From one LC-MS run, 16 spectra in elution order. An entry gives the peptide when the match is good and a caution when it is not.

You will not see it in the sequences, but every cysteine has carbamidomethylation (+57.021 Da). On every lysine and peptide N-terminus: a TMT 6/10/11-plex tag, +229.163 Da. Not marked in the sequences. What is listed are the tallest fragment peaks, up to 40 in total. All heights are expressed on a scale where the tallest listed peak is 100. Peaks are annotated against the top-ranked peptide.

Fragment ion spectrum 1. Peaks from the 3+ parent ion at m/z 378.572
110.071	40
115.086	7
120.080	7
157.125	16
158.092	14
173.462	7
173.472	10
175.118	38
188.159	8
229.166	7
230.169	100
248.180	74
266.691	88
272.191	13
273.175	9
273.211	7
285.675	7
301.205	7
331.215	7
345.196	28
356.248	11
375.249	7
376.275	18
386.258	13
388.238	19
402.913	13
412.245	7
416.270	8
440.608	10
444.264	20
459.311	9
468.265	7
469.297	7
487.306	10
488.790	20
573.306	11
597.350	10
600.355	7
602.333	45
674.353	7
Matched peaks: no assignments
Match: unassigned

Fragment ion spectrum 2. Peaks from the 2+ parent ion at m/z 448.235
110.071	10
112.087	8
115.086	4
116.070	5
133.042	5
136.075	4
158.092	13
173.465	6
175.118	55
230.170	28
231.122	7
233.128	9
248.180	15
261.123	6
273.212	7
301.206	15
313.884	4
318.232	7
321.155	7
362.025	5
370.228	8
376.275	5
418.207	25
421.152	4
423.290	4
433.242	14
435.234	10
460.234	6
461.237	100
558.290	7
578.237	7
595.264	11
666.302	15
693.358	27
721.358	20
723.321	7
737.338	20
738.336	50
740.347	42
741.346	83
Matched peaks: no assignments
Match: unassigned

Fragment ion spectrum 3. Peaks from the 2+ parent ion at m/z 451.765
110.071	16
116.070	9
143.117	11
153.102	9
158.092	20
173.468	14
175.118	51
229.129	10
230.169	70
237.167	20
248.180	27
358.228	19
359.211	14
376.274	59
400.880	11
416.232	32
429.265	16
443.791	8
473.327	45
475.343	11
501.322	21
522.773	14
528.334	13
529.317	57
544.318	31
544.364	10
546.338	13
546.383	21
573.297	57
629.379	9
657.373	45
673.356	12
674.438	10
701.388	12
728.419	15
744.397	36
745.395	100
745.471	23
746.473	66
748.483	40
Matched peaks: 175.12 (y1) | 544.32 (y6) | 359.21 (b1) | 416.23 (b2) | 657.37 (b5) | 158.09 (y1-17) | 229.13 (y2-17) | 629.38 (a5) | 230.17 (cleaved tag)
Match: EGGAIAR
Est. probability: 25%
Other candidates: EGGALAR (confidence 25%)
Mass alone cannot separate the I and L versions.

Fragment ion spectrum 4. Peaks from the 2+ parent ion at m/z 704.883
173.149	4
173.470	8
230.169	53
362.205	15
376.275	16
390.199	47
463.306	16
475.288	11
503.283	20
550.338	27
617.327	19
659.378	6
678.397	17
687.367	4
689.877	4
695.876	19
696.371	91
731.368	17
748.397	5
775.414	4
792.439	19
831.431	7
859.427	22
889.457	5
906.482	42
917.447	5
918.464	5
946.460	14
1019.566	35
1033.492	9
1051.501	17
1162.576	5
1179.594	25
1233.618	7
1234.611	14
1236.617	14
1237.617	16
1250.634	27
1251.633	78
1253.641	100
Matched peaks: no assignments
Match: none found

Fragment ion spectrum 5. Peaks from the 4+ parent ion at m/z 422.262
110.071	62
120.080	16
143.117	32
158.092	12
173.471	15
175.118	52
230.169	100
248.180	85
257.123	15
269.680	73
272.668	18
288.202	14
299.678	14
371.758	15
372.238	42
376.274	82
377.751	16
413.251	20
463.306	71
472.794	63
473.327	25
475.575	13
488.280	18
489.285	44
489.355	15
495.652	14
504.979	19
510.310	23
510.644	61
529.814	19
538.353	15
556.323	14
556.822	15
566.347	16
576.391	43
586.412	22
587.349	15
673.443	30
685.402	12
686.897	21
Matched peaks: no assignments
Match: no confident match

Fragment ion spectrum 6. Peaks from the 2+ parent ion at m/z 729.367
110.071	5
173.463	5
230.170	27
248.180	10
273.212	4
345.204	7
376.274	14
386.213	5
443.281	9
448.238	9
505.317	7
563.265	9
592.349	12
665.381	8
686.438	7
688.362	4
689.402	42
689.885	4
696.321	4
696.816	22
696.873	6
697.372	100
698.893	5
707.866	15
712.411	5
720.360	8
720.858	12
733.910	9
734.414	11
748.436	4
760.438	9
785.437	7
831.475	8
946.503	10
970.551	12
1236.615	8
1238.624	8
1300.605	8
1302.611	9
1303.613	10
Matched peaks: 376.27 (y1) | 720.36 (b4) | 720.86 (prec-17^2+) | 230.17 (cleaved tag)
Match: TQTCMACK
Est. probability: 50%

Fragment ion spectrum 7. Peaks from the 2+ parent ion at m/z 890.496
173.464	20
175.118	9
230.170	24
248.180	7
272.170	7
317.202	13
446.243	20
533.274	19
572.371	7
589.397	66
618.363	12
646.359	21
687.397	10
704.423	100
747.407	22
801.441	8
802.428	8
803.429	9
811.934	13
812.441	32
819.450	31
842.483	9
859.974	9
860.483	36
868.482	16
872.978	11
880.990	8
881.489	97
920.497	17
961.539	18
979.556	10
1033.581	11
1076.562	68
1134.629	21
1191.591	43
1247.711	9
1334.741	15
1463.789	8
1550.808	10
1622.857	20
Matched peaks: no assignments
Match: not identified

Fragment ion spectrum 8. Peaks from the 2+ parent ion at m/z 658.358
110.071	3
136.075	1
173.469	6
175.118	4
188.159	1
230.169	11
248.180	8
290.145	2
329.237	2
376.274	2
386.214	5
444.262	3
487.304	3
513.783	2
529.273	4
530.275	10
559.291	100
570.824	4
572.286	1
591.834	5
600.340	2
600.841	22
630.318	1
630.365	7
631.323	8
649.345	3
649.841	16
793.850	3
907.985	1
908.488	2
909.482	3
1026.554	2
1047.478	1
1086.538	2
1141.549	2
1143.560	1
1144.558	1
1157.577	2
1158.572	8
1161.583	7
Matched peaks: no assignments
Match: unknown

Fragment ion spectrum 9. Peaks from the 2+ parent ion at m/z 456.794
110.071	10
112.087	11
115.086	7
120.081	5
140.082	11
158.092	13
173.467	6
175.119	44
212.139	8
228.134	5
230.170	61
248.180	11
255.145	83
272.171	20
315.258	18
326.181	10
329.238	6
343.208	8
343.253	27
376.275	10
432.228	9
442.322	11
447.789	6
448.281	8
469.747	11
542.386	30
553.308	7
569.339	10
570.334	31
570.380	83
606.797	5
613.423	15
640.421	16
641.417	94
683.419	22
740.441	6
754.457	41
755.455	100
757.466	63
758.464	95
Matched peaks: 175.12 (y1) | 272.17 (y2) | 343.21 (y3) | 570.33 (y6) | 343.25 (b1) | 570.38 (b4) | 641.42 (b5) | 158.09 (y1-17) | 255.15 (y2-17) | 326.18 (y3-17) | 553.31 (y6-17) | 315.26 (a1) | 542.39 (a4) | 613.42 (a5) | 447.79 (prec-18^2+) | 448.28 (prec-17^2+) | 228.13 (internal GVA) | 112.09 (imm R-17) | 230.17 (cleaved tag)
Match: IGVAAPR
Est. probability: 35%

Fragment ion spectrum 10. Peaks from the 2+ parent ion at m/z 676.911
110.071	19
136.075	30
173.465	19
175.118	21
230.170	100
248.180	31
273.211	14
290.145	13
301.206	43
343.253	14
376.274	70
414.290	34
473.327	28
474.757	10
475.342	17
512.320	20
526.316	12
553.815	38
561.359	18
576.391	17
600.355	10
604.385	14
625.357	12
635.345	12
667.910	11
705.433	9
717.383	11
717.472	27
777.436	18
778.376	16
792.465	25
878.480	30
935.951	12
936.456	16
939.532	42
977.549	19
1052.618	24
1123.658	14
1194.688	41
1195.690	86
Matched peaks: 376.27 (y1) | 604.39 (y3) | 705.43 (y4) | 939.53 (y6) | 343.25 (b1) | 414.29 (b2) | 977.55 (b7) | 667.91 (prec-18^2+) | 136.08 (imm Y) | 230.17 (cleaved tag)
Match: LAAYTDIK
Est. probability: 60%
Other candidates: FLSAETVK (confidence 15%)
Different peptides fit this precursor.

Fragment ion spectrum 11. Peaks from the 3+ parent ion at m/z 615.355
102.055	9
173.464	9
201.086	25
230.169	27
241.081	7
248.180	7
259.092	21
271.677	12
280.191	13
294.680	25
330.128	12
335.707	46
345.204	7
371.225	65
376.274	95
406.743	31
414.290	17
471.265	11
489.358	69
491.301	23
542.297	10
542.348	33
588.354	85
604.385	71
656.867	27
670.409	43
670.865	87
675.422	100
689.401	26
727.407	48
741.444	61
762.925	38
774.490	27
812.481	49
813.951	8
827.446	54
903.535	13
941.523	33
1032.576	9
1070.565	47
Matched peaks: 376.27 (y1) | 489.36 (y2) | 604.39 (y3) | 675.42 (y4) | 774.49 (y5) | 903.54 (y6) | 414.29 (b2) | 542.35 (b3) | 670.41 (b4) | 741.44 (b5) | 812.48 (b6) | 762.93 (y12-18^2+) | 102.06 (imm E) | 230.17 (cleaved tag)
Match: AIQQAAQEVADLK isolated at M+1
Est. probability: 90%
Modifications: only the fixed ones; Backbone bonds with an ion: 11 of 12; Residues whose order the peaks leave open: A1-I2

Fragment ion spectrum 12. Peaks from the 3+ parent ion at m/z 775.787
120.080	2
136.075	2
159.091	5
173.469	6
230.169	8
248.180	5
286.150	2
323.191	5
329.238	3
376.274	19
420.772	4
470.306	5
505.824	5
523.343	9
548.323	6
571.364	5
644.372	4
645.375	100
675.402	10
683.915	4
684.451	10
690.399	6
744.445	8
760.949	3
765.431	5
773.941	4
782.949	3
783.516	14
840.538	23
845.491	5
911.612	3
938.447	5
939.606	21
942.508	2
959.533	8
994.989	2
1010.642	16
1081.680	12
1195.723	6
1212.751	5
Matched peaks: no assignments
Match: no peptide assigned

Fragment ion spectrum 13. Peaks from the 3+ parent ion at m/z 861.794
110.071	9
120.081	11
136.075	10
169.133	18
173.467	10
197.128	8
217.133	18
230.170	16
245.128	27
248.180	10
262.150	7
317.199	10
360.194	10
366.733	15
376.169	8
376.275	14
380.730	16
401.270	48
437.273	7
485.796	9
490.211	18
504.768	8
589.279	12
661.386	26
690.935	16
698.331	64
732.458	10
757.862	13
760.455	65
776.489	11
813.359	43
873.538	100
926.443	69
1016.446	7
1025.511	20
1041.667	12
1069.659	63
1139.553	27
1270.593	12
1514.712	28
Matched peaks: no assignments
Match: not identified

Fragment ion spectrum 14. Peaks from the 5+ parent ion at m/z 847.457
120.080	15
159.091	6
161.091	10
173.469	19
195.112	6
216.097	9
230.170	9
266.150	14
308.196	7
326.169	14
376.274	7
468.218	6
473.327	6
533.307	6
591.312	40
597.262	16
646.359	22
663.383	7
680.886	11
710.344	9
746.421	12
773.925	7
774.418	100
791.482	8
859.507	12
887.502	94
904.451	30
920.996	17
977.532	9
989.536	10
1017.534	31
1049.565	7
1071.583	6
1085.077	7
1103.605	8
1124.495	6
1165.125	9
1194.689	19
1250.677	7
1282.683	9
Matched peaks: no assignments
Match: not identified

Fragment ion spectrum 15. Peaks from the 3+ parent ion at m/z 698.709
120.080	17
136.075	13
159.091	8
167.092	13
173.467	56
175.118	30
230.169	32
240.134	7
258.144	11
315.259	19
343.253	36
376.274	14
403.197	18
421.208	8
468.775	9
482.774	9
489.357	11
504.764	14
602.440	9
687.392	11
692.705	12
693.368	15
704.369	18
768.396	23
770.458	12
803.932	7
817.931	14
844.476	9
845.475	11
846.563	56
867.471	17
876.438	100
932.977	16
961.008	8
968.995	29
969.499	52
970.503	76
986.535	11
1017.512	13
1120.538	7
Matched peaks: no assignments
Match: not identified

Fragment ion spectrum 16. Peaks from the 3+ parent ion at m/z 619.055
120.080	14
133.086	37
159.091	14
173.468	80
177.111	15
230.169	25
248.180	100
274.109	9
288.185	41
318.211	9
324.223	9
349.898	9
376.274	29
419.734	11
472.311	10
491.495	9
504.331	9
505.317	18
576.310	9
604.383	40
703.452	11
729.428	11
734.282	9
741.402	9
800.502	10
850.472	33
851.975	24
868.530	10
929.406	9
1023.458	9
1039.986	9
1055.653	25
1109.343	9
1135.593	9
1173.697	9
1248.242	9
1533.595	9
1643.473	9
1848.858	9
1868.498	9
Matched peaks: no assignments
Match: no reliable match

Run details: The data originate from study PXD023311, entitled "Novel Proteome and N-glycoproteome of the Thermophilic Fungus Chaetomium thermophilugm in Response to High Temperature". Sample from Thermochaetoides thermophila. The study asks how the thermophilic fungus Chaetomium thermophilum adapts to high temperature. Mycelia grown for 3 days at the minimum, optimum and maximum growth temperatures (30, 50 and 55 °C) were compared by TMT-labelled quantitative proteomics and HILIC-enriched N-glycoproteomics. The sample: strain: CGMCC 3.17990; material: mycelium; medium: CCM medium; time: 3 days growth; temperature: 30, 50 and 55 °C mixed in one TMT set; fraction: 11. The proteins underwent trypsin digestion. Note that the data were acquired on Q Exactive Plus with HCD fragmentation.